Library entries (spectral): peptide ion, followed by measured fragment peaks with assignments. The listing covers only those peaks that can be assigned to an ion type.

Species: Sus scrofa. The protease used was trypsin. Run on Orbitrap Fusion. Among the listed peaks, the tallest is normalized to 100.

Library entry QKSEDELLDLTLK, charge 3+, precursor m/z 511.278
pk 129.10 13 = y1-H2O; pk 130.09 8 = y1-NH3; pk 147.11 13 = y1; pk 260.20 15 = y2; pk 351.72 5 = y6 2+;
pk 361.25 12 = y3; pk 443.25 7 = internal LDLT; pk 456.20 7 = b4-NH3; pk 474.33 23 = y4; pk 571.24 15 = b5-NH3;
pk 589.36 82 = y5; pk 699.29 19 = b6-H2O; pk 700.28 22 = b6-NH3; pk 702.44 100 = y6; pk 717.30 19 = b6;
pk 812.38 16 = b7-H2O; pk 813.37 12 = b7-NH3; pk 815.53 12 = y7; pk 830.38 13 = b7
Confidence: 0.99